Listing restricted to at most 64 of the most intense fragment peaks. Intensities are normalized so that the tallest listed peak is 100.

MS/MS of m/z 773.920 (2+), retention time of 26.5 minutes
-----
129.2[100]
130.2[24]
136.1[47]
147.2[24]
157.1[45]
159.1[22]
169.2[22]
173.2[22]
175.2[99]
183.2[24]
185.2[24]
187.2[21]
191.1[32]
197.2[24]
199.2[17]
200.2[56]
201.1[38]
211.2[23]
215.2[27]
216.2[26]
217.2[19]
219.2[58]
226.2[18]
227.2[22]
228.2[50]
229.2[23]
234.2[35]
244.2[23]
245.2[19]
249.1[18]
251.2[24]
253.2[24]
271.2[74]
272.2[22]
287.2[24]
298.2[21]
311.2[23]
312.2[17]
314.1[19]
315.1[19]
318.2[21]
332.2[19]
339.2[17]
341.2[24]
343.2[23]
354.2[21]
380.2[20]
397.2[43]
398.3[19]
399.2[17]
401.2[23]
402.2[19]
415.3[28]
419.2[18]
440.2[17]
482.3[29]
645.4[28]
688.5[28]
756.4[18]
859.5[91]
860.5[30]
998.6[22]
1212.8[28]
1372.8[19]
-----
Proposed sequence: FAVTLRPGSNSIER
P(correct): 90%
Chemical formula: C67H111N21O21
Calculated monoisotopic mass: 1545.8263 Da
Share of listed intensity explained: 28%
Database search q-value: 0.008
Source protein: Hexamerin 70c (Hex70c, A0A8U1C2Y4)
Measured neutral mass: 1545.825 Da
Peak assignments: 175.2 is y1 | 859.5 is y8 | 219.2 is b2 | 318.2 is b3 | 419.2 is b4 | 688.5 is b6 | 1372.8 is b13 | 157.1 is y1-H2O | 287.2 is y2-NH3 | 998.6 is y9-NH3 | 1212.8 is y11-NH3 | 401.2 is b4-H2O | 191.1 is a2 | 860.5 is y8 13C

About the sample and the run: The biological source of the sample is Apis mellifera. The protease used was trypsin. Fragmentation: HCD; instrument: Orbitrap Exploris 240. Expect fragment mass errors of up to 0.5 m/z.